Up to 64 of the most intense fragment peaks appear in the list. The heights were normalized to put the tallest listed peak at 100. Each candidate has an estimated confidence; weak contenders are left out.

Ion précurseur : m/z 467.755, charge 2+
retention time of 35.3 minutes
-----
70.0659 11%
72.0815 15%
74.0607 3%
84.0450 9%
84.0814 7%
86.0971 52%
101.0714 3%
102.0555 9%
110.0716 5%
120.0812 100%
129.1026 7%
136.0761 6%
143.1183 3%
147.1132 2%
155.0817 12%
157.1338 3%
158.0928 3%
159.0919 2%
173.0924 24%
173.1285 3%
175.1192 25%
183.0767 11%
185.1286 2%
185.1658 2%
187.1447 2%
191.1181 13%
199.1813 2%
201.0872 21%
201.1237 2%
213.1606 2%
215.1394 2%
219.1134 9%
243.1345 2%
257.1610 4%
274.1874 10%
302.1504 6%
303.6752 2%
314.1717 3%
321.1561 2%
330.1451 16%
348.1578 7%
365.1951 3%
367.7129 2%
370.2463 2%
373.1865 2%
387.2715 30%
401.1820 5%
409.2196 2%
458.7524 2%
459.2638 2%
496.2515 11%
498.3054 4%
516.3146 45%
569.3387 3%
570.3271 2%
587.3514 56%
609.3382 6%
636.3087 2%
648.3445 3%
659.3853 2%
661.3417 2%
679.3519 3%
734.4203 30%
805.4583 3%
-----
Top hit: EAFAELVR [firm]
Molecular formula: C42H67N11O13 | Matched intensity: 81% | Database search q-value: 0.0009
Identified fragments: immonium V 72.08, immonium E-H2O 84.05, immonium L/I 86.10, a1 102.06, immonium F 120.08, y1-NH3 158.09, a2 173.09, y1 175.12, b2-H2O 183.08, int LV-CO 185.17, int AF-CO 191.12, b2 201.09, int LV 213.16, int EL-CO 215.14, int AF 219.11, int EL 243.13, y2-NH3 257.16, y2 274.19, int AEL 314.17, b3-H2O 330.15, b3 348.16, y6++ 367.71, y3-NH3 370.25, y3 387.27, b4-H2O 401.18, precursor-H2O++ 458.75, y4-H2O 498.31, y4 516.31, y5-H2O 569.34, y5-NH3 570.33, y5 587.35, y6 734.42, y7 805.46

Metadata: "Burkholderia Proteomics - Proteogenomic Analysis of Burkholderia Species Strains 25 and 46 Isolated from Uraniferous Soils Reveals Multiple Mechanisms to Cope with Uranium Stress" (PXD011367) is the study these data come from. Origin (species): Burkholderia sp. H5.7(2011). Sample conditions: strain: SRS-46; genome: SAMN08567954; material: cells; treatment: uranyl nitrate; dose: 1000 µM uranium; time: 1 day; medium: 4 M medium with 0.04% yeast extract. Proteolysis: trypsin. The instrument used was Q Exactive.